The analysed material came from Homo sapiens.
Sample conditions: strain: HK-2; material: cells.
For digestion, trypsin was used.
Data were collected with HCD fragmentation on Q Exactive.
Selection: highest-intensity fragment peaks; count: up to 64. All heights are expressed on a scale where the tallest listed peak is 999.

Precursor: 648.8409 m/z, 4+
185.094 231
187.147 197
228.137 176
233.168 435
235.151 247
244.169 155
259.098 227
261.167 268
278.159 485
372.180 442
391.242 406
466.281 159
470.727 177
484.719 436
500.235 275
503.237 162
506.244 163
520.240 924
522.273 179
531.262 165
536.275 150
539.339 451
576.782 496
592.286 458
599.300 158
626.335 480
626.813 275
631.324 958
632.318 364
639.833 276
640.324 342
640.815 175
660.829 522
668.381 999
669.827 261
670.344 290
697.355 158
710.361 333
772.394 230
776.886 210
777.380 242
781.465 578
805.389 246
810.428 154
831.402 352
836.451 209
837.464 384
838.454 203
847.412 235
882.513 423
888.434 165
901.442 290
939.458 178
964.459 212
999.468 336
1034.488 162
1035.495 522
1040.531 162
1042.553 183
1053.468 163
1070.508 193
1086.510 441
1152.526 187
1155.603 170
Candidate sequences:
1. FSTHESAAHAIVSVN(deam)GTTIEGHVVK (prob. 0.85)
Mods: deamidation on N15; Formula: C113H178N32O38; Monoisotopic mass: 2591.2980 Da; Precursor mass error: +14.1 ppm; Matched intensity: 34%; Protein match: Nucleolysin TIAR (TIAL1, Q01085); Protein positions: 247-271
Peak labels: y6+ (668.38), b10++ (520.24), y7+ (781.47), b13-H2O++ (660.83), b11++ (576.78), y5+ (539.34), b9++ (484.72), y8+ (882.51), y7++ (391.24), b14-H2O++ (710.36), b13++ (669.83), b16++ (805.39), b17-NH3++ (847.41), b15++ (776.89), y11+ (1155.60)